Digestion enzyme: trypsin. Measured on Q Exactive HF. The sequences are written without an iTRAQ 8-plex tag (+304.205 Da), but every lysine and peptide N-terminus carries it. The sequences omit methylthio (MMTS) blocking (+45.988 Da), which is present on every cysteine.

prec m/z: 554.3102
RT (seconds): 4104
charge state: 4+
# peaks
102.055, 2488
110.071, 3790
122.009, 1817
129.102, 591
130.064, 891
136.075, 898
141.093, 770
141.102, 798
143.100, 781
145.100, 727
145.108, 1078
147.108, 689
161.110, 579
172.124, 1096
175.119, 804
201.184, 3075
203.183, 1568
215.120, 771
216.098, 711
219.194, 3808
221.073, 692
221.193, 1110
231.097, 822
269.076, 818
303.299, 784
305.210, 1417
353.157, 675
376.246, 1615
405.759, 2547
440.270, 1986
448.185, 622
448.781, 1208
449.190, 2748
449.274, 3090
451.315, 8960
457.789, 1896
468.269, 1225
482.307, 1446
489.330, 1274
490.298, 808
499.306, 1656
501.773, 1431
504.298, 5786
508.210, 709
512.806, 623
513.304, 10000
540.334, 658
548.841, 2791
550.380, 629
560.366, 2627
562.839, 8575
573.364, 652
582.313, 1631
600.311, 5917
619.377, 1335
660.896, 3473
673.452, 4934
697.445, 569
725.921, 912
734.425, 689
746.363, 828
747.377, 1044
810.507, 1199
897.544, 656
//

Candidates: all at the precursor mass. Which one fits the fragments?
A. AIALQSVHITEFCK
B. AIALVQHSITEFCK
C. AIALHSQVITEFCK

Answer: C
Matched b and y ions per candidate: 10 for A, 10 for B and 15 for C.

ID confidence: 99%
Marked peaks: 102.055 (immonium E) | 110.071 (immonium H) | 216.098 (int(SQ)) | 231.097 (int(TE)) | 305.210 (intact tag) | 353.157 (int(HSQ)) | 376.246 (b1) | 405.759 (b5 2+) | 440.270 (b6-H2O 2+) | 449.274 (b6 2+) | 451.315 (y1) | 489.330 (b2) | 504.298 (b7-H2O 2+) | 513.304 (b7 2+) | 560.366 (b3) | 562.839 (b8 2+) | 600.311 (y2) | 619.377 (b9 2+) | 660.896 (b10-H2O 2+) | 673.452 (b4) | 734.425 (b11 2+) | 747.377 (y3) | 810.507 (b5) | 897.544 (b6)